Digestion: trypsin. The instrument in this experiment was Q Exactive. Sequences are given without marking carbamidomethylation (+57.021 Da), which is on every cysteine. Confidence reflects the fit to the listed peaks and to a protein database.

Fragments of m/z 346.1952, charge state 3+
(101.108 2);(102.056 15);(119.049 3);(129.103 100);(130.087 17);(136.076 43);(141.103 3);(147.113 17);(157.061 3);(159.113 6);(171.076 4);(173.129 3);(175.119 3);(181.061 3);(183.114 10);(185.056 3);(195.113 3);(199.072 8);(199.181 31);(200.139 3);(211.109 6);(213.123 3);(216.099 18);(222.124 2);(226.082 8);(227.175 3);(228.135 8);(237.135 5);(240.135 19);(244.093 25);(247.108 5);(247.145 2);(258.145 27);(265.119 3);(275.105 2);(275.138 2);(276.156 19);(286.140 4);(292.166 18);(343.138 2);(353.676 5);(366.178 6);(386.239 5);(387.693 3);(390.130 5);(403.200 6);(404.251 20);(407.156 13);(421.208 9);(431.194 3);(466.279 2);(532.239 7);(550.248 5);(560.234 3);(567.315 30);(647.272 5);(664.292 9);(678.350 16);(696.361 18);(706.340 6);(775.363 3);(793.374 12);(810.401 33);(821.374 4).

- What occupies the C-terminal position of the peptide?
  Lysine, i.e. K.

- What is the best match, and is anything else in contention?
  - LINEYKEK (prob. 99%)

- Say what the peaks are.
  m/z 101.108: immonium K
m/z 102.056: immonium E
m/z 129.103: y1-H2O
m/z 130.087: y1-NH3
m/z 136.076: immonium Y
m/z 147.113: y1
m/z 199.181: a2
m/z 200.139: int. IN-CO
m/z 216.099: int. NE-CO
m/z 226.082: int. NE-H2O
m/z 227.175: b2
m/z 228.135: int. IN
m/z 244.093: int. NE
m/z 258.145: y2-H2O
m/z 276.156: y2
m/z 292.166: int. YK
m/z 386.239: y3-H2O
m/z 403.200: int. EYK-H2O
m/z 404.251: y3
m/z 407.156: int. NEY
m/z 421.208: int. EYK
m/z 567.315: y4
m/z 678.350: y5-H2O
m/z 696.361: y5
m/z 793.374: y6-NH3
m/z 810.401: y6

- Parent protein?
  Glutaconyl-CoA decarboxylase subunit alpha (HMPREF9195_01433, A0AA87TER5, Treponema medium), residues 518 to 525.

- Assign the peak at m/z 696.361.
  The peak at m/z 696.361 is assigned to y5, which represents the last 5 residues (EYKEK), charge 1+.

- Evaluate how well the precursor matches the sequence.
  The calculated m/z is 346.1940, so the error is +3.6 ppm.

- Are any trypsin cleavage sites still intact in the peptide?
  The missed-cleavage count is 1, with no cut after K6.